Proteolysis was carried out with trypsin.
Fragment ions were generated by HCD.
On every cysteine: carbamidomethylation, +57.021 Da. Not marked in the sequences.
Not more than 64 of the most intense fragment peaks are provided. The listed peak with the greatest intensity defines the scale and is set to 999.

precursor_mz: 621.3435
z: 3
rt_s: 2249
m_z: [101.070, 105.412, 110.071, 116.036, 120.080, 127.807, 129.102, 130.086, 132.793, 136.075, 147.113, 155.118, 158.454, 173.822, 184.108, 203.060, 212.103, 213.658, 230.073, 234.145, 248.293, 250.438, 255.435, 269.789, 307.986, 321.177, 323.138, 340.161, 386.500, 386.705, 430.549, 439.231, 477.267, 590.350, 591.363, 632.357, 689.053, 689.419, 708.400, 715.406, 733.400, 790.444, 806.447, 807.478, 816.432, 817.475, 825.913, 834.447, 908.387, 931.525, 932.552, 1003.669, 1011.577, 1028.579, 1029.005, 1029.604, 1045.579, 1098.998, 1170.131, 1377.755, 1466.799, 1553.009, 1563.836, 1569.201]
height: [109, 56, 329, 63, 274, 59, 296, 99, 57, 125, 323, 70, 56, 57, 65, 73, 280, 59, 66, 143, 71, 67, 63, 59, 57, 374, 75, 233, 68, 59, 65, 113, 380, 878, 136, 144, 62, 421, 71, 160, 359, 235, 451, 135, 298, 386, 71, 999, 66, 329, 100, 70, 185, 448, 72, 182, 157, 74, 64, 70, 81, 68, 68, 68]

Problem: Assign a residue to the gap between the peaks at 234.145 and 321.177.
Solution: Peak-to-peak difference 87.032; matches serine (S), residue mass 87.032.

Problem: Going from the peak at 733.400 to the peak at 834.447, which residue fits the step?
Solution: For a gap of 101.047, the match is threonine (T), with residue mass 101.048.

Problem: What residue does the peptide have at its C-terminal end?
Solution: Lysine, written K.

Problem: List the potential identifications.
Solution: IARSGFTTPNQVLGVSSK (prob. 0.99)

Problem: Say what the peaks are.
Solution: 101.070 = imm(Q) | 120.080 = imm(F) | 129.102 = y1-H2O | 130.086 = y1-NH3 | 147.113 = y1 | 184.108 = internal PN-CO | 212.103 = internal PN | 234.145 = y2 | 321.177 = y3 | 340.161 = internal PNQ | 439.231 = internal PNQV | 477.267 = y5 | 590.350 = y6 | 632.357 = b6 | 689.419 = y7 | 733.400 = b7 | 806.447 = a8 | 816.432 = b8-H2O | 817.475 = y8 | 834.447 = b8 | 931.525 = y9 | 1028.579 = y10 | 1377.755 = y13

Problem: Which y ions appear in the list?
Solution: y1, y2, y3, y5, y6, y7, y8, y9, y10 and y13.

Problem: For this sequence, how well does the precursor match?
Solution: Against the calculated m/z of 621.3425, the error is +1.6 ppm.

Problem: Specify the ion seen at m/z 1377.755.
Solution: It is y13 at m/z 1377.755: the last 13 residues (FTTPNQVLGVSSK), charge 1+.